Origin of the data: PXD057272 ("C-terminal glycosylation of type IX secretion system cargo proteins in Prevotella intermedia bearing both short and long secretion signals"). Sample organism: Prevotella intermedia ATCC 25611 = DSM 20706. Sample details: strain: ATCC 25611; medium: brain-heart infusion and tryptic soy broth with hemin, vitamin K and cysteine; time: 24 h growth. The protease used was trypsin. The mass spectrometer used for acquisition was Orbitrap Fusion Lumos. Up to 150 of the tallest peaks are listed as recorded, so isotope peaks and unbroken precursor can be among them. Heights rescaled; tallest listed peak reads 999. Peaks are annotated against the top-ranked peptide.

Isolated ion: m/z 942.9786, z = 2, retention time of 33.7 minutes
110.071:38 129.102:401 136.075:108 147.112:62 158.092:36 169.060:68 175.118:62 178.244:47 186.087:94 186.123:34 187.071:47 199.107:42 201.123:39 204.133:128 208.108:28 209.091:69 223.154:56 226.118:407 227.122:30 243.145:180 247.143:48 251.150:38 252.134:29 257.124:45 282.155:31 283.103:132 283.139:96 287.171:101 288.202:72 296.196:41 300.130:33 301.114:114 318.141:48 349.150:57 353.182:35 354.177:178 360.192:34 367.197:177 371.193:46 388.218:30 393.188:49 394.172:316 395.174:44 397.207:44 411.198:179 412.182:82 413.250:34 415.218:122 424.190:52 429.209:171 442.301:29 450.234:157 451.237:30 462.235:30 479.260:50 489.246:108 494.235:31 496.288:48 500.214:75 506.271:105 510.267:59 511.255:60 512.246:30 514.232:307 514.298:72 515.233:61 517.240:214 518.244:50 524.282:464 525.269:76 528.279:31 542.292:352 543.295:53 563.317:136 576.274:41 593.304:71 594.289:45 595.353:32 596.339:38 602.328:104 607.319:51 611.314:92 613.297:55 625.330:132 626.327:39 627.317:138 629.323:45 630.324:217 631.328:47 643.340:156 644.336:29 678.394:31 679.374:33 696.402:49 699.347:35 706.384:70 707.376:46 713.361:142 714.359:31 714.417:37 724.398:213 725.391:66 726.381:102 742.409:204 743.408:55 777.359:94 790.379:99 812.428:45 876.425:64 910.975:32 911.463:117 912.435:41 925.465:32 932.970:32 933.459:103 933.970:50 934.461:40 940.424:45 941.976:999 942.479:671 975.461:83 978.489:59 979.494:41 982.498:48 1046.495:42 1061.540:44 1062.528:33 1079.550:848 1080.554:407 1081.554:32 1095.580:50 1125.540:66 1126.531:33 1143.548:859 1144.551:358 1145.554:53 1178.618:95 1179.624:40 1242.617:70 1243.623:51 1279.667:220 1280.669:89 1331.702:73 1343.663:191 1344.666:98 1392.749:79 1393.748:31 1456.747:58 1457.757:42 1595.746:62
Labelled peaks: 147.112 (y1+) | 204.133 (y2+) | 367.197 (y3+) | 514.232 (y4+) | 627.317 (y5+) | 790.379 (y6+) | 975.461 (y8+) | 1046.495 (y9+) | 1143.548 (y10+) | 1242.617 (y11+) | 1343.663 (y12+) | 1456.747 (y13+) | 187.071 (b2+) | 301.114 (b3+) | 429.209 (b4+) | 542.292 (b5+) | 643.340 (b6+) | 742.409 (b7+) | 1095.580 (b11+) | 129.102 (y1-H2O+) | 186.123 (y2-H2O+) | 450.234 (y4-CH4SO+) | 563.317 (y5-CH4SO+) | 726.381 (y6-CH4SO+) | 911.463 (y8-CH4SO+) | 982.498 (y9-CH4SO+) | 1079.550 (y10-CH4SO+) | 1178.618 (y11-CH4SO+) | 613.297 (y11-NH3++) | 1279.667 (y12-CH4SO+) | 1392.749 (y13-CH4SO+) | 169.060 (b2-H2O+) | 283.103 (b3-H2O+) | 411.198 (b4-H2O+) | 412.182 (b4-NH3+) | 524.282 (b5-H2O+) | 525.269 (b5-NH3+) | 625.330 (b6-H2O+) | 724.398 (b7-H2O+) | 514.298 (a5+) | 714.417 (a7+) | 910.975 (parent-CH4SO++) | 158.092 (int GQ-CO) | 186.087 (int GQ) | 201.123 (int TV) | 226.118 (int PAG) | 243.145 (int NK) | 257.124 (int AGQ) | 349.150 (int GQY) | 354.177 (int PAGQ) | 413.250 (int GNKI) | 424.190 (int YIM(+15.99)) | 442.301 (int KITV) | 462.235 (int GQYI) | 517.240 (int PAGQY) | 630.324 (int PAGQYI) | 136.075 (imm Y) | 227.122 (int PAG 13C) | 451.237 (y4-CH4SO+ 13C) | 515.233 (y4+ 13C) | 518.244 (int PAGQY 13C) | 543.295 (b5+ 13C) | 631.328 (int PAGQYI 13C) | 743.408 (b7+ 13C) | 1080.554 (y10-CH4SO+ 13C) | 1081.554 (y10-CH4SO+ 13C2) | 1144.551 (y10+ 13C) | 1145.554 (y10+ 13C2) | 1179.624 (y11-CH4SO+ 13C) | 1243.623 (y11+ 13C) | 1280.669 (y12-CH4SO+ 13C) | 1344.666 (y12+ 13C) | 1393.748 (y13-CH4SO+ 13C) | 1457.757 (y13+ 13C)
Possible sequences:
1) EGNKITVPAGQYIM(+15.99)YGK, very high
Formula: C84H133N21O26S; Share of listed intensity explained: 64%; Cleavages seen: 14 of 16; Precursor neutral mass: 1883.943 Da